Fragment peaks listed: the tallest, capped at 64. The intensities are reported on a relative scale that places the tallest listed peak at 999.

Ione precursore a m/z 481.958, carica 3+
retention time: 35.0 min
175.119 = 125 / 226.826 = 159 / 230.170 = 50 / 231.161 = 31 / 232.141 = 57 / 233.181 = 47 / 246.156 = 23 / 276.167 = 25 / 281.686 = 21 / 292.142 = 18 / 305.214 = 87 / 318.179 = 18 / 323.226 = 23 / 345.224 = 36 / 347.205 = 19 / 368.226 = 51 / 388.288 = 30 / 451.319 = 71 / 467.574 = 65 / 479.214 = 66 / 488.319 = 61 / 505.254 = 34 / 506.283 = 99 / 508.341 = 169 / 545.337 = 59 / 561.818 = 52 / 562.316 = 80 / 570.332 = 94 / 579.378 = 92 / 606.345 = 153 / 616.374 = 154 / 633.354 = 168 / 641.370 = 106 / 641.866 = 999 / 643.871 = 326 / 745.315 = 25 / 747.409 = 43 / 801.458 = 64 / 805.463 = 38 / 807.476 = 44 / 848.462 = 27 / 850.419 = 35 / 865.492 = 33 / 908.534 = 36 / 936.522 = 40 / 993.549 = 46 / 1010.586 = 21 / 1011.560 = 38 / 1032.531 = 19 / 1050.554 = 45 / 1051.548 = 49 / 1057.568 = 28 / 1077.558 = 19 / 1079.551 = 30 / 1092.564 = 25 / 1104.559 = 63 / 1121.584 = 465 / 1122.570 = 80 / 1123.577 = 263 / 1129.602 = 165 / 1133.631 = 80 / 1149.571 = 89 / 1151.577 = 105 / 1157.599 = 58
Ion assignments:
| m/z | ion |
|---|---|
| 451.319 | y1 |
| 508.341 | y2 |
| 579.378 | y3 |
| 231.161 | b1²⁺ |
| 281.686 | b2²⁺ |
| 865.492 | b5 |
| 936.522 | b6 |
| 993.549 | b7 |
| 545.337 | b2-NH3 |
| 616.374 | b3-NH3 |
| 747.409 | b4-NH3 |
| 848.462 | b5-NH3 |
| 908.534 | a6 |
| 305.214 | whole tag |
Match: (tmtpro)-RTAMTAGK(tmtpro) (prob. 0.90)
Modifications: a TMTpro tag on the N-terminus and a TMTpro tag on K8 | Calculated monoisotopic mass: 1442.8525 Da | Bond coverage: 5 of 7 | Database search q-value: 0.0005 | Measured neutral mass: 1442.852 Da | Residues the ladder does not order: A3-T5

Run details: The sample was digested using trypsin. Instrument = Orbitrap Fusion Lumos.